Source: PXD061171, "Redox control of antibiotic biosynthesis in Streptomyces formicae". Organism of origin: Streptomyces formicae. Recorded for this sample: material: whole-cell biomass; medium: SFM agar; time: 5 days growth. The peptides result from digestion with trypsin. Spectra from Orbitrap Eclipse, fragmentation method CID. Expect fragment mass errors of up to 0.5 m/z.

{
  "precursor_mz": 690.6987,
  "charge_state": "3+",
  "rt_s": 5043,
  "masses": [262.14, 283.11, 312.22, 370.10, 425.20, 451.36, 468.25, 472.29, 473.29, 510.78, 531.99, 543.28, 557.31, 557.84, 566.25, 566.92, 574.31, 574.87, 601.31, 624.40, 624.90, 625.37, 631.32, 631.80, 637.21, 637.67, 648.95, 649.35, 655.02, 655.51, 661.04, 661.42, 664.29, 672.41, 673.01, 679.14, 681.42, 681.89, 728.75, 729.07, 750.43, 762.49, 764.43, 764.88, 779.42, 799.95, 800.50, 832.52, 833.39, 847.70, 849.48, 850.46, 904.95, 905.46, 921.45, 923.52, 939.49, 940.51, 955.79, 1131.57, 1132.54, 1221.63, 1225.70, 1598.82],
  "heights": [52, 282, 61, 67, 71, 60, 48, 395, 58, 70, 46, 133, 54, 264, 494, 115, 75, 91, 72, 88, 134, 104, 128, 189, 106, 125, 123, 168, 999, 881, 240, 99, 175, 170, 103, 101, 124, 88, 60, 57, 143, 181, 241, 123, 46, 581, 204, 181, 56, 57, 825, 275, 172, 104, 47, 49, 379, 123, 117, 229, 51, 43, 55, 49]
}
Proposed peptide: [+304.2071]-AWAESPGQPDLAAPITAA (90%)
Molecular formula: C87[13C]7H145N21[15N]2O29; Share of listed intensity explained: 43%; Bond coverage: 9 of 17; Protein match: Monooxygenase (KY5_6671c, A0A291QIZ0); Organism: Streptomyces formicae; Precursor neutral mass: 2069.074 Da; Specificity: one end was not made by the enzyme
Fragment ions: 262.14 y3, 425.20 b5 2+, 472.29 y5, 473.29 y5 13C, 543.28 y6, 566.25 b8 2+, 672.41 b10 2+, 728.75 b11 2+, 762.49 b4, 764.43 b12 2+, 799.95 b13 2+, 849.48 b5, 850.46 b5 13C, 904.95 b15 2+, 921.45 y10-H2O, 939.49 y10, 940.51 y10 13C, 955.79 b16 2+, 1131.57 b8, 1132.54 b8 13C, 1221.63 y13, 1598.82 b13